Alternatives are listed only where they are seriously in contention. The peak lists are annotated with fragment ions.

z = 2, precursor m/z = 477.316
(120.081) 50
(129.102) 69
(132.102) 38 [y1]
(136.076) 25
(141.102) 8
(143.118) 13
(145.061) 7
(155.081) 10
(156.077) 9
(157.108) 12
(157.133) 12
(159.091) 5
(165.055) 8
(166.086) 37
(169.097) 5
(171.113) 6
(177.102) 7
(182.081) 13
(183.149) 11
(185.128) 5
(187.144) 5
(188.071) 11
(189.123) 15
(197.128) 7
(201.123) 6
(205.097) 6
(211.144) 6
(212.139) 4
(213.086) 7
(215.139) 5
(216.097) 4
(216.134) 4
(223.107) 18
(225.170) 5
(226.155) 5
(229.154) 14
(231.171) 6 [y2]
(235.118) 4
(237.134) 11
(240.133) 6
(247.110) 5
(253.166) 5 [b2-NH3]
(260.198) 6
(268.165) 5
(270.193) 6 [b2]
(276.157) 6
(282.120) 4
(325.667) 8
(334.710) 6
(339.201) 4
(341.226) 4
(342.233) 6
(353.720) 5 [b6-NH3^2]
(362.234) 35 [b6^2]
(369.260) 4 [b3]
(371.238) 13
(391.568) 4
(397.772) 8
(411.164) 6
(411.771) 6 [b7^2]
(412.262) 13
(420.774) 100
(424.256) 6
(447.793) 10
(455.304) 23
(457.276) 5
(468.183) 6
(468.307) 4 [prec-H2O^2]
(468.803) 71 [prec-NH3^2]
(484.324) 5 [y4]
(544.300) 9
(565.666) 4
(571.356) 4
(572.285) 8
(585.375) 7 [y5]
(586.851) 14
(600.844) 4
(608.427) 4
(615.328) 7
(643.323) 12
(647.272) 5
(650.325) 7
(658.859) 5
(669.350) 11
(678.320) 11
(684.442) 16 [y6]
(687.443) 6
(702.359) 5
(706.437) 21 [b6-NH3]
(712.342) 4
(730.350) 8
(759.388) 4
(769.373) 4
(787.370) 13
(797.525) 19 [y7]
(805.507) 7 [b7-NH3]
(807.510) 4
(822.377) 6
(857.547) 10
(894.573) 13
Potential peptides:
- RLVTPRVL, 99%
PTMs: none
Calculated mass: 952.6182 Da
Explained intensity: 22%
Backbone bonds with an ion: 6 of 7
From protein: Small ribosomal subunit protein eS6 (RPS6, P62753)
Position in protein: 178-185
Organism: Homo sapiens
Termini: one end was not made by the enzyme
Residues whose order the peaks leave open: P5-R6

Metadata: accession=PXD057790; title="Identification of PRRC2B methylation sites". Sample: Homo sapiens. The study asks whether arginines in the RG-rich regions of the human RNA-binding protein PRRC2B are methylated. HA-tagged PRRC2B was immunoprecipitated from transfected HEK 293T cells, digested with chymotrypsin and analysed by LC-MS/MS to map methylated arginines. Recorded for this sample: strain: HEK 293T; extract: chymotrypsin digest. Proteins were cut into peptides with chymotrypsin. How were the spectra acquired? On Q Exactive, using HCD.